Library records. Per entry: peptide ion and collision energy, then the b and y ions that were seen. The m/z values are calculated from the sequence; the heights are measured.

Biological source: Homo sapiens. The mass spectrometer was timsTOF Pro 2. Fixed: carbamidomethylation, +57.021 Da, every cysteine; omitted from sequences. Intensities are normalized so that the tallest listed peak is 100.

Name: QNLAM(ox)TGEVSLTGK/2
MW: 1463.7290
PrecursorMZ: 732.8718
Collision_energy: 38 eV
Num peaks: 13
243.109 66 b2
305.182 34 y3
356.193 38 b3
574.265 37 b5
604.366 24 y6
732.334 100 b7
733.409 13 y7
790.430 83 y8
891.478 57 y9
1038.514 38 y10
1047.478 37 b10
1109.551 26 y11
1222.635 34 y12

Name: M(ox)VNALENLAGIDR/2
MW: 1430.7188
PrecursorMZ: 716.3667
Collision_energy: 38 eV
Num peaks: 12
361.154 39 b3
432.191 100 b4
460.251 64 y4
531.289 32 y5
545.275 55 b5
674.318 75 b6
758.416 71 y7
887.458 46 y8
901.445 39 b8
1000.542 76 y9
1071.579 19 y10
1185.622 52 y11

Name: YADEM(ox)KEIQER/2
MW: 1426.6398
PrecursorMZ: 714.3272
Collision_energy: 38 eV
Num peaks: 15
235.108 67 b2
304.162 49 y2
350.135 50 b3
432.220 73 y3
479.177 43 b4
545.304 98 y4
626.213 44 b5
674.347 73 y5
754.308 74 b6
802.442 100 y6
883.350 55 b7
949.477 38 y7
996.434 35 b8
1078.520 18 y8
1193.547 38 y9

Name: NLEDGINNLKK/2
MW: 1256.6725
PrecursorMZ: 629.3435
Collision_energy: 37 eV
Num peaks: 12
228.134 36 b2
357.177 22 b3
502.335 32 y4
529.225 27 b5
616.378 41 y5
729.462 35 y6
756.352 16 b7
786.483 67 y7
870.395 12 b8
901.510 100 y8
1030.553 49 y9
1143.637 18 y10

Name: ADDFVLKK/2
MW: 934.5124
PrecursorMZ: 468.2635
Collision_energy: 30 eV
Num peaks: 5
388.292 49 y3
487.360 91 y4
634.429 85 y5
749.456 100 y6
864.483 57 y7

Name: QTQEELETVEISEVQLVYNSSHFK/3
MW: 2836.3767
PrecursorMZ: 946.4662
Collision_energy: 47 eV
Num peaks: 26
431.240 49 y3
491.243 45 y8^2+
518.272 31 y4
611.814 56 y10^2+
616.257 100 b5
661.349 47 y11^2+
719.347 32 y6
725.870 57 y12^2+
729.341 28 b6
769.386 72 y13^2+
858.384 22 b7
882.410 34 y7
959.432 14 b8
981.479 7 y8
990.507 61 y17^2+
1058.500 32 b9
1094.563 17 y9
1111.571 44 y19^2+
1187.543 42 b10
1222.621 29 y10
1240.613 73 y21^2+
1300.627 14 b11
1304.642 34 y22^2+
1321.690 24 y11
1516.701 41 b13
1537.765 40 y13

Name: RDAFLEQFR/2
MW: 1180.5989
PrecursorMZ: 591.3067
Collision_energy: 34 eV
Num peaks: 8
450.246 100 y3
490.241 57 b4
579.289 60 y4
732.367 67 b6
860.426 66 b7
910.478 54 y7
1007.495 43 b8
1025.505 54 y8

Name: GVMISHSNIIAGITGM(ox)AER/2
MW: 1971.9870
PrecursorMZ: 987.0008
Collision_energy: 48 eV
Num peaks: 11
375.199 58 y3
488.254 100 b5
579.255 23 y5
712.345 32 b7
826.388 84 b8
850.409 82 y8
921.446 65 y9
1034.530 91 y10
1052.556 51 b10
1147.614 66 y11
1261.657 29 y12

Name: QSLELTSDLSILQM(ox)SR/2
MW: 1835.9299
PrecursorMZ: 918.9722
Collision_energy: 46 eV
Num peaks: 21
329.182 41 b3
409.186 100 y3
458.225 54 b4
537.245 51 y4
571.309 39 b5
650.329 61 y5
672.356 64 b6
759.388 47 b7
763.413 53 y6
850.445 67 y7
874.415 49 b8
963.529 57 y8
987.499 51 b9
1078.556 8 y9
1165.588 17 y10
1187.615 31 b11
1266.636 26 y11
1300.699 29 b12
1379.720 38 y12
1508.762 29 y13
1621.847 35 y14

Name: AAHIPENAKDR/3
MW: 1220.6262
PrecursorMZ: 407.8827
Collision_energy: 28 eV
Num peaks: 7
280.140 46 b3
415.212 100 y7^2+
418.241 94 y3
490.277 59 b5
603.321 69 y5
732.363 90 y6
733.363 18 b7

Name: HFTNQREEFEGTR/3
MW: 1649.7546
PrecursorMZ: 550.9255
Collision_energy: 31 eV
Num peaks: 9
285.135 43 b2
333.188 100 y3
521.739 62 b8^2+
576.276 64 y9^2+
609.299 46 y5
633.297 35 y10^2+
683.821 58 y11^2+
757.355 96 y12^2+
867.384 41 y7

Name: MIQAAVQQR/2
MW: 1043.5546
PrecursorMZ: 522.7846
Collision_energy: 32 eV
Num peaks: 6
431.236 100 y3
444.228 67 b4
601.342 30 y5
672.379 55 y6
800.437 64 y7
913.521 60 y8

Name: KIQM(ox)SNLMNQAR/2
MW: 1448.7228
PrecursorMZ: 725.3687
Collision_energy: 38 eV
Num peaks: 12
370.245 100 b3
488.258 46 y4
619.298 54 y5
732.382 28 y6
846.425 20 y7
933.457 41 y8
962.480 69 b8
1076.523 23 b9
1080.492 31 y9
1208.551 42 y10
1275.618 17 b11
1321.635 24 y11

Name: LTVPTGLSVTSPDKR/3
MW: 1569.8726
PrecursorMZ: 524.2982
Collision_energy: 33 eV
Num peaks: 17
301.666 70 y5^2+
303.214 79 y2
314.207 44 b3
445.241 68 y8^2+
515.294 44 y4
530.293 51 y10^2+
580.817 51 y11^2+
602.326 72 y5
629.344 100 y12^2+
678.878 57 y13^2+
703.373 88 y6
802.442 59 y7
889.474 40 y8
1002.558 57 y9
1059.579 51 y10
1160.627 17 y11
1257.680 16 y12